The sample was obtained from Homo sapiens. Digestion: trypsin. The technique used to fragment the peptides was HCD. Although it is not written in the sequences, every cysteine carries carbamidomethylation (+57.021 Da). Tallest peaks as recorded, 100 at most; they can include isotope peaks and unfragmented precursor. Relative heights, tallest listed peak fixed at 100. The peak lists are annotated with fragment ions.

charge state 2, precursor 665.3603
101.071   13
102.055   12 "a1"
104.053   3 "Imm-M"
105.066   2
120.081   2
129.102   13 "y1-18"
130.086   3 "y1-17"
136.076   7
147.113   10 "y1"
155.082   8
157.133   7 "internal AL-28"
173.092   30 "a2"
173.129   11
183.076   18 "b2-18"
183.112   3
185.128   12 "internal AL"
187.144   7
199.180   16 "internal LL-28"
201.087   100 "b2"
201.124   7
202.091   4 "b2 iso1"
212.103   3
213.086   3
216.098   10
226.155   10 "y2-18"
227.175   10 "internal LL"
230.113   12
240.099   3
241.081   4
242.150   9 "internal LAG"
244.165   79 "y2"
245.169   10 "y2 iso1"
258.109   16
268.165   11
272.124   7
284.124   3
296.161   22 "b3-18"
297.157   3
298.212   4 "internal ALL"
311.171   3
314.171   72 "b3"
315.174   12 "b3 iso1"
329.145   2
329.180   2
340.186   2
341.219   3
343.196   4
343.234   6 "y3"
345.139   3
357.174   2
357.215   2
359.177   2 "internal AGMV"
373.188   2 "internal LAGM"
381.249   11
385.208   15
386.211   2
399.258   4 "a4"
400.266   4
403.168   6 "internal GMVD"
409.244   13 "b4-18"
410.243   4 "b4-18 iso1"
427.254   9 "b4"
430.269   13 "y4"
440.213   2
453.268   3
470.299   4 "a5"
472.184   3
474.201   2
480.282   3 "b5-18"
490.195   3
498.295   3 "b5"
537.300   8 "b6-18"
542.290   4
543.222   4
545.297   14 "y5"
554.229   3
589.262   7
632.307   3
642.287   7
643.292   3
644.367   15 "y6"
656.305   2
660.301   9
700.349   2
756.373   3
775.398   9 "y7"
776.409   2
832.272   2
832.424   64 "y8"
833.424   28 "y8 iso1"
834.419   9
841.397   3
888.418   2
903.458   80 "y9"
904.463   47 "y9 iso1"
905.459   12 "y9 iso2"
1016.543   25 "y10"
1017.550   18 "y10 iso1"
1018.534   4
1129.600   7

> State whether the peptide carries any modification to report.
No, none to report.

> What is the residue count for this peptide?
Residue count: 13.

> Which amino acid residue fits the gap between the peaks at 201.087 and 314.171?
A residue mass of 113.084, that of leucine or isoleucine (L/I), matches the observed gap of 113.084.

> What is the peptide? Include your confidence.
EALLAGMVDSVPK (0.99)

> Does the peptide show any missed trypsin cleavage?
Zero.